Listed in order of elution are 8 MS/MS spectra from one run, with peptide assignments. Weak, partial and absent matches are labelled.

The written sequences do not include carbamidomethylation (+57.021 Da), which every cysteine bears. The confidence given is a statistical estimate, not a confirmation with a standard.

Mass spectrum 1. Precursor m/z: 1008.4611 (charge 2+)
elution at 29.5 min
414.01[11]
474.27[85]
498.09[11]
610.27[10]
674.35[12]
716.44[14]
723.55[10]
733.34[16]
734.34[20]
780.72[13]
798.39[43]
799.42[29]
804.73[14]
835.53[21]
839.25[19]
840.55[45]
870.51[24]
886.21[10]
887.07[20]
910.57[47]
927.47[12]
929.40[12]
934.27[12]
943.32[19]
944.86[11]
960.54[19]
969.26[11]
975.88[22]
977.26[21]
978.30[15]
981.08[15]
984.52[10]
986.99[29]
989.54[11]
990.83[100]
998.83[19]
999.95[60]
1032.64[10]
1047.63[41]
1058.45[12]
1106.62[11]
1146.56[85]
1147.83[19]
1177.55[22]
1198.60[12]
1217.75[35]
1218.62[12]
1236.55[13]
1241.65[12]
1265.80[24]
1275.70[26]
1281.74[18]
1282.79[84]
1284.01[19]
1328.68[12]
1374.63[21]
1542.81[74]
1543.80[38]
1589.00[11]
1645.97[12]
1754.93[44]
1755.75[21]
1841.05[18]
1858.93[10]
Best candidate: NEQGNVVEVHASYDPDSR 0.99
Mods: none
Calculated mass: 2014.8981 Da
Backbone bonds with an ion: 9 of 17
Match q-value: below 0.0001
Source protein: Glutamine--tRNA ligase (L860_01220, A0A9X5LUW8)
Location: 431-448
Assignments:
414.01[11] ?
474.27[85] y4
498.09[11] ?
610.27[10] ?
674.35[12] ?
716.44[14] ?
723.55[10] b7-H2O
733.34[16] ?
734.34[20] y6-H2O
780.72[13] ?
798.39[43] ?
799.42[29] ?
804.73[14] ?
835.53[21] ?
839.25[19] y7
840.55[45] ?
870.51[24] b8
886.21[10] ?
887.07[20] y16 2+
910.57[47] y8
927.47[12] ?
929.40[12] ?
934.27[12] ?
943.32[19] ?
944.86[11] ?
960.54[19] ?
969.26[11] ?
975.88[22] ?
977.26[21] ?
978.30[15] ?
981.08[15] ?
984.52[10] ?
986.99[29] ?
989.54[11] ?
990.83[100] ?
998.83[19] ?
999.95[60] p-H2O 2+
1032.64[10] ?
1047.63[41] y9
1058.45[12] ?
1106.62[11] b10
1146.56[85] y10
1147.83[19] ?
1177.55[22] b11
1198.60[12] ?
1217.75[35] ?
1218.62[12] ?
1236.55[13] ?
1241.65[12] ?
1265.80[24] ?
1275.70[26] y11
1281.74[18] ?
1282.79[84] ?
1284.01[19] ?
1328.68[12] ?
1374.63[21] y12
1542.81[74] b14
1543.80[38] b14 13C
1589.00[11] ?
1645.97[12] ?
1754.93[44] b16
1755.75[21] b16 13C
1841.05[18] ?
1858.93[10] ?

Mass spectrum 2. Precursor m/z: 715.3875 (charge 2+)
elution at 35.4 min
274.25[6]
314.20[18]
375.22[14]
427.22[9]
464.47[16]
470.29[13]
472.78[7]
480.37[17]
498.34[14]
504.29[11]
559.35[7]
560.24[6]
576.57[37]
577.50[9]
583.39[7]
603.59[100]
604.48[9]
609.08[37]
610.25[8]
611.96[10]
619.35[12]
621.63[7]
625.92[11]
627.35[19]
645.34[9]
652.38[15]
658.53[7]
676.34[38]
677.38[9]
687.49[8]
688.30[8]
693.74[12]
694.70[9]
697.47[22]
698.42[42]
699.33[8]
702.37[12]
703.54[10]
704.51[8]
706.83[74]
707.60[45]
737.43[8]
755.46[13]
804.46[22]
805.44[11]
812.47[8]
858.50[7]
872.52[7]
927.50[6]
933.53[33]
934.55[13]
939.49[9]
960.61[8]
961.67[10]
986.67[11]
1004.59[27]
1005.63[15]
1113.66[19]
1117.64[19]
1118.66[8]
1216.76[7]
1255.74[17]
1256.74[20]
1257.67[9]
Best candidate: unknown

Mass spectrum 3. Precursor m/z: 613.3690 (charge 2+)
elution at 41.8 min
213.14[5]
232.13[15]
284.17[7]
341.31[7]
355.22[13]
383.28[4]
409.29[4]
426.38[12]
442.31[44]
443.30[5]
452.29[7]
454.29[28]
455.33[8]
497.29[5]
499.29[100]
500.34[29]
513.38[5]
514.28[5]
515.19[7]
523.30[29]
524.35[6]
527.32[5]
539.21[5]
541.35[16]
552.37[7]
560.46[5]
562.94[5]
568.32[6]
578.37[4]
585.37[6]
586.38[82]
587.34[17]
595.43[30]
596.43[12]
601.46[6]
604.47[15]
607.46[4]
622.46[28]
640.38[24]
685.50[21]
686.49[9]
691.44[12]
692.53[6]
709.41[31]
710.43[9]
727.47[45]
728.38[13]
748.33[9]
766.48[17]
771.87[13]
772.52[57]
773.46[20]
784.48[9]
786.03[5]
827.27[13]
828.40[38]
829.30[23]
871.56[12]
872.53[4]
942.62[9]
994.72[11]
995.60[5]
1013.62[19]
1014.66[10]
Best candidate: VIAAVSVSGPIGR 0.99
Mods: none
Calculated mass: 1224.7190 Da
Backbone bonds with an ion: 9 of 12
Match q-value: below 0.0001
Source protein: IclR family transcriptional regulator (H641_02409, U1FDU8)
Location: 199-211
Assignments:
213.14[5] b2
232.13[15] y2
284.17[7] b3
341.31[7] ?
355.22[13] b4
383.28[4] ?
409.29[4] ?
426.38[12] a5
442.31[44] y4
443.30[5] y4 13C
452.29[7] ?
454.29[28] b5
455.33[8] b5 13C
497.29[5] ?
499.29[100] y5
500.34[29] y5 13C
513.38[5] a6
514.28[5] ?
515.19[7] ?
523.30[29] b6-H2O
524.35[6] ?
527.32[5] ?
539.21[5] ?
541.35[16] b6
552.37[7] ?
560.46[5] ?
562.94[5] ?
568.32[6] y6-H2O
578.37[4] ?
585.37[6] ?
586.38[82] y6
587.34[17] y6 13C
595.43[30] ?
596.43[12] ?
601.46[6] ?
604.47[15] p-H2O 2+
607.46[4] ?
622.46[28] b7-H2O
640.38[24] b7
685.50[21] y7
686.49[9] y7 13C
691.44[12] ?
692.53[6] ?
709.41[31] b8-H2O
710.43[9] b8-H2O 13C
727.47[45] b8
728.38[13] b8 13C
748.33[9] ?
766.48[17] b9-H2O
771.87[13] ?
772.52[57] y8
773.46[20] y8 13C
784.48[9] b9
786.03[5] ?
827.27[13] ?
828.40[38] ?
829.30[23] ?
871.56[12] y9
872.53[4] y9 13C
942.62[9] y10
994.72[11] b11
995.60[5] ?
1013.62[19] y11
1014.66[10] y11 13C

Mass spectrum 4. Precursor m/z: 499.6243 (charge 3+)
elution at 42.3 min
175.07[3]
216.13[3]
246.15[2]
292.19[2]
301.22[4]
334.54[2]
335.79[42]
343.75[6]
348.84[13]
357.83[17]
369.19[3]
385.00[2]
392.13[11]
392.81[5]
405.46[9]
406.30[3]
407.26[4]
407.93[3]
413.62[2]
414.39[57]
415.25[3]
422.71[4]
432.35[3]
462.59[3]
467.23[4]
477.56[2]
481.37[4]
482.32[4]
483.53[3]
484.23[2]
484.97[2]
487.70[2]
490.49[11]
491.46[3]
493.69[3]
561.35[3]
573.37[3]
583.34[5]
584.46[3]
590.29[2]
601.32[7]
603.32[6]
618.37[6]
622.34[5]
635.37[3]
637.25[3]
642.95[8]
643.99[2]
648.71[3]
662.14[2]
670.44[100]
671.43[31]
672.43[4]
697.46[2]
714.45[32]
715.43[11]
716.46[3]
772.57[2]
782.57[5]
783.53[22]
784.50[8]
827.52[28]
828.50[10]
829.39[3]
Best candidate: RTQQSILPDGLIR 0.90
Mods: none
Calculated mass: 1495.8471 Da
Backbone bonds with an ion: 5 of 12
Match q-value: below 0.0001
Assignments:
175.07[3] y1
216.13[3] ?
246.15[2] ?
292.19[2] ?
301.22[4] ?
334.54[2] ?
335.79[42] y6 2+
343.75[6] ?
348.84[13] b6-H2O 2+
357.83[17] b6 2+
369.19[3] b3-NH3
385.00[2] ?
392.13[11] y7 2+
392.81[5] ?
405.46[9] b7-H2O 2+
406.30[3] ?
407.26[4] ?
407.93[3] ?
413.62[2] ?
414.39[57] b7 2+
415.25[3] ?
422.71[4] ?
432.35[3] ?
462.59[3] ?
467.23[4] ?
477.56[2] ?
481.37[4] ?
482.32[4] ?
483.53[3] ?
484.23[2] ?
484.97[2] ?
487.70[2] ?
490.49[11] ?
491.46[3] ?
493.69[3] ?
561.35[3] ?
573.37[3] y5
583.34[5] b5-H2O
584.46[3] b5-H2O 13C
590.29[2] ?
601.32[7] b5
603.32[6] ?
618.37[6] ?
622.34[5] ?
635.37[3] ?
637.25[3] ?
642.95[8] ?
643.99[2] ?
648.71[3] ?
662.14[2] ?
670.44[100] y6
671.43[31] y6 13C
672.43[4] ?
697.46[2] ?
714.45[32] b6
715.43[11] b6 13C
716.46[3] ?
772.57[2] ?
782.57[5] ?
783.53[22] y7
784.50[8] y7 13C
827.52[28] b7
828.50[10] b7 13C
829.39[3] ?

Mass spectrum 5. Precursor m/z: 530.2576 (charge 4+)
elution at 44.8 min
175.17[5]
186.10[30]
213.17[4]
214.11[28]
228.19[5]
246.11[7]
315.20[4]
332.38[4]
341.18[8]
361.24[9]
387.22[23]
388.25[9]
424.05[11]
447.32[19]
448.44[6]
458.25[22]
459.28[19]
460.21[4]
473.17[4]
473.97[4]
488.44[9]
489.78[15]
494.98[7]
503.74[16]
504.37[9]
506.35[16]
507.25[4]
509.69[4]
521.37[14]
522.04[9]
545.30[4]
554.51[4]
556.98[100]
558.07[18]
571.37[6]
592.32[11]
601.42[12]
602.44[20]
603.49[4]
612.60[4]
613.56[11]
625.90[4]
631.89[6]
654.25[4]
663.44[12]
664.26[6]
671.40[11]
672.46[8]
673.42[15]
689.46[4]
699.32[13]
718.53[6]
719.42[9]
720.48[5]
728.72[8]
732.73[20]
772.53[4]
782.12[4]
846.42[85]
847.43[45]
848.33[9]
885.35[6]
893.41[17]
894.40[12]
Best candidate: AAQHALADDITDMVHGPEAR 0.90
Mods: none
Calculated mass: 2116.9960 Da
Backbone bonds with an ion: 7 of 19
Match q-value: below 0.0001
Source protein: Tyrosine--tRNA ligase (tyrS, U1F7P7)
Location: 291-310
Assignments:
175.17[5] y1
186.10[30] ?
213.17[4] ?
214.11[28] ?
228.19[5] y2-H2O
246.11[7] y2
315.20[4] ?
332.38[4] b7 2+
341.18[8] ?
361.24[9] ?
387.22[23] ?
388.25[9] ?
424.05[11] ?
447.32[19] b9 2+
448.44[6] ?
458.25[22] ?
459.28[19] ?
460.21[4] ?
473.17[4] ?
473.97[4] ?
488.44[9] ?
489.78[15] ?
494.98[7] ?
503.74[16] b10 2+
504.37[9] ?
506.35[16] y9 2+
507.25[4] ?
509.69[4] ?
521.37[14] ?
522.04[9] ?
545.30[4] ?
554.51[4] b11 2+
556.98[100] y10 2+
558.07[18] ?
571.37[6] ?
592.32[11] b6
601.42[12] ?
602.44[20] ?
603.49[4] ?
612.60[4] ?
613.56[11] y11 2+
625.90[4] ?
631.89[6] ?
654.25[4] ?
663.44[12] b7
664.26[6] b7 13C
671.40[11] ?
672.46[8] ?
673.42[15] ?
689.46[4] ?
699.32[13] ?
718.53[6] ?
719.42[9] ?
720.48[5] ?
728.72[8] ?
732.73[20] ?
772.53[4] ?
782.12[4] ?
846.42[85] ?
847.43[45] ?
848.33[9] ?
885.35[6] ?
893.41[17] b9
894.40[12] b9 13C

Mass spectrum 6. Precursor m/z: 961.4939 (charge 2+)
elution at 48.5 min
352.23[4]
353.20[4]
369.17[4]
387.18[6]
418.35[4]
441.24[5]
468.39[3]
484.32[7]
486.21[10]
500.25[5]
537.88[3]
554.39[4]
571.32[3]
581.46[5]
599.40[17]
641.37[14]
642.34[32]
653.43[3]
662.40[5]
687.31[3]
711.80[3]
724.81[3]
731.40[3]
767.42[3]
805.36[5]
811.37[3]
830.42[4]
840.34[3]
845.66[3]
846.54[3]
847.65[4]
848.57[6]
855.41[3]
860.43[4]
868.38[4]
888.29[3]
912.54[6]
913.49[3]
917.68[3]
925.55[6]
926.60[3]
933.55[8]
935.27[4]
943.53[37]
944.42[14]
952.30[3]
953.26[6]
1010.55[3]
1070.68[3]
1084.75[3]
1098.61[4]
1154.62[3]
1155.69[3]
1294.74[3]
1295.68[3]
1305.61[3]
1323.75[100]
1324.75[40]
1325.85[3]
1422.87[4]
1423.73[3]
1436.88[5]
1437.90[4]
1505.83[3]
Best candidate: LDSALVPQWGNAADHVTK 0.99
Mods: none
Calculated mass: 1920.9694 Da
Backbone bonds with an ion: 8 of 17
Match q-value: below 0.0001
Source protein: Sugar-binding protein (L860_09065, A0A9X5R356)
Location: 1804-1821
Assignments:
352.23[4] ?
353.20[4] ?
369.17[4] b4-H2O
387.18[6] b4
418.35[4] ?
441.24[5] ?
468.39[3] ?
484.32[7] y4
486.21[10] ?
500.25[5] b5
537.88[3] ?
554.39[4] ?
571.32[3] a6
581.46[5] ?
599.40[17] y5 or b6
641.37[14] ?
642.34[32] ?
653.43[3] ?
662.40[5] ?
687.31[3] ?
711.80[3] ?
724.81[3] ?
731.40[3] ?
767.42[3] ?
805.36[5] ?
811.37[3] ?
830.42[4] ?
840.34[3] ?
845.66[3] ?
846.54[3] ?
847.65[4] y16 2+
848.57[6] ?
855.41[3] y8
860.43[4] ?
868.38[4] ?
888.29[3] ?
912.54[6] y9
913.49[3] y9 13C
917.68[3] ?
925.55[6] ?
926.60[3] ?
933.55[8] ?
935.27[4] ?
943.53[37] ?
944.42[14] ?
952.30[3] ?
953.26[6] ?
1010.55[3] b9
1070.68[3] ?
1084.75[3] ?
1098.61[4] y10
1154.62[3] ?
1155.69[3] ?
1294.74[3] ?
1295.68[3] ?
1305.61[3] ?
1323.75[100] y12
1324.75[40] y12 13C
1325.85[3] ?
1422.87[4] y13
1423.73[3] y13 13C
1436.88[5] ?
1437.90[4] ?
1505.83[3] ?

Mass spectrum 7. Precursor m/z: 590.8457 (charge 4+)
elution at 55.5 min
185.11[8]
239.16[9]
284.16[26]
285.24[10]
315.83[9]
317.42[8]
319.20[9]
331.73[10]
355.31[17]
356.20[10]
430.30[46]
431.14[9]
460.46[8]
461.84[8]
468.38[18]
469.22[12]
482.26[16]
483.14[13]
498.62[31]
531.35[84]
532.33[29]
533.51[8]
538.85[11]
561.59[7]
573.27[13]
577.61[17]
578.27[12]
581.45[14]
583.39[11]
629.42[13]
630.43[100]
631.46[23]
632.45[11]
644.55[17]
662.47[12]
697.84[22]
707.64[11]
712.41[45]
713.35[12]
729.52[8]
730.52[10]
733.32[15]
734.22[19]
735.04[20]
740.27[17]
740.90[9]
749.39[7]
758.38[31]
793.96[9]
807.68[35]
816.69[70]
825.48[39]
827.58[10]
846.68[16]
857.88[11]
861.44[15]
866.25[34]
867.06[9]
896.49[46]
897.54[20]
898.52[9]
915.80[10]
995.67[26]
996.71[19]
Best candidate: AAGIHLVLATQRPSTDVVTGLIK 0.90
Mods: none
Calculated mass: 2359.3587 Da
Backbone bonds with an ion: 7 of 22
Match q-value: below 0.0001
Assignments:
185.11[8] ?
239.16[9] ?
284.16[26] ?
285.24[10] ?
315.83[9] y6 2+
317.42[8] ?
319.20[9] ?
331.73[10] b7 2+
355.31[17] y3-H2O
356.20[10] ?
430.30[46] y4
431.14[9] y4 13C
460.46[8] ?
461.84[8] ?
468.38[18] ?
469.22[12] ?
482.26[16] ?
483.14[13] ?
498.62[31] ?
531.35[84] y5
532.33[29] y5 13C
533.51[8] ?
538.85[11] ?
561.59[7] y16-NH3 3+
573.27[13] ?
577.61[17] ?
578.27[12] ?
581.45[14] ?
583.39[11] ?
629.42[13] ?
630.43[100] y6
631.46[23] y6 13C
632.45[11] ?
644.55[17] ?
662.47[12] b7
697.84[22] ?
707.64[11] y13 2+
712.41[45] ?
713.35[12] ?
729.52[8] y7
730.52[10] ?
733.32[15] ?
734.22[19] ?
735.04[20] ?
740.27[17] ?
740.90[9] ?
749.39[7] ?
758.38[31] y14 2+
793.96[9] ?
807.68[35] b16-H2O 2+
816.69[70] b16 2+
825.48[39] ?
827.58[10] ?
846.68[16] b9
857.88[11] ?
861.44[15] ?
866.25[34] b17 2+
867.06[9] ?
896.49[46] ?
897.54[20] ?
898.52[9] ?
915.80[10] b18 2+
995.67[26] ?
996.71[19] ?

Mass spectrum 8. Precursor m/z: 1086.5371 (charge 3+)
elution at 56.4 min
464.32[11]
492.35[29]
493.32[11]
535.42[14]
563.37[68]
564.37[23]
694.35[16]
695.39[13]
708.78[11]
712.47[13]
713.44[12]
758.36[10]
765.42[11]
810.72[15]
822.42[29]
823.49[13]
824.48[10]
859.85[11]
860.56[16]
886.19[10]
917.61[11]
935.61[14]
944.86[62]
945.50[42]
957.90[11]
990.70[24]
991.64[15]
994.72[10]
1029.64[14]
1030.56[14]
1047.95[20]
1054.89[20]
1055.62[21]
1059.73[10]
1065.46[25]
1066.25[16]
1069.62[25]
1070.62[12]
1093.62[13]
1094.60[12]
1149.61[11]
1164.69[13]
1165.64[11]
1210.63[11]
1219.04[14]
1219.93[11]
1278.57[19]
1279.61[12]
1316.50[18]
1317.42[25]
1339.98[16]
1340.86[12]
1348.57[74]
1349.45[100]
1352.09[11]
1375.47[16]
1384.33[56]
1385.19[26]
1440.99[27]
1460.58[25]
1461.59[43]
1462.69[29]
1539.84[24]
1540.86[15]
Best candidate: LGAHLAPGTTVMHEGFVNFNAGTLGASM[Oxidation]VEGR 0.90
Mods: oxidation on M28
Calculated mass: 3256.5758 Da
Backbone bonds with an ion: 12 of 31
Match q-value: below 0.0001
Assignments:
464.32[11] a5
492.35[29] b5
493.32[11] b5 13C
535.42[14] a6
563.37[68] b6
564.37[23] b6 13C
694.35[16] y6
695.39[13] ?
708.78[11] ?
712.47[13] ?
713.44[12] ?
758.36[10] ?
765.42[11] y7
810.72[15] b16 2+
822.42[29] y8
823.49[13] y8 13C
824.48[10] ?
859.85[11] ?
860.56[16] ?
886.19[10] ?
917.61[11] ?
935.61[14] y9
944.86[62] ?
945.50[42] ?
957.90[11] ?
990.70[24] b19 2+
991.64[15] ?
994.72[10] ?
1029.64[14] ?
1030.56[14] ?
1047.95[20] ?
1054.89[20] y20 2+
1055.62[21] ?
1059.73[10] ?
1065.46[25] ?
1066.25[16] ?
1069.62[25] ?
1070.62[12] ?
1093.62[13] y11
1094.60[12] ?
1149.61[11] b12
1164.69[13] y12
1165.64[11] y12 13C
1210.63[11] ?
1219.04[14] ?
1219.93[11] ?
1278.57[19] y13
1279.61[12] y13 13C
1316.50[18] ?
1317.42[25] b27-H2O 2+
1339.98[16] ?
1340.86[12] ?
1348.57[74] y26 2+
1349.45[100] ?
1352.09[11] ?
1375.47[16] ?
1384.33[56] ?
1385.19[26] ?
1440.99[27] ?
1460.58[25] ?
1461.59[43] ?
1462.69[29] ?
1539.84[24] y15
1540.86[15] y15 13C

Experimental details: The origin of the sample is Cutibacterium granulosum DSM 20700. Digest: trypsin. Spectra were recorded on Orbitrap Fusion Lumos using CID fragmentation. Fragments were measured at unit resolution, so match them within 0.5 m/z.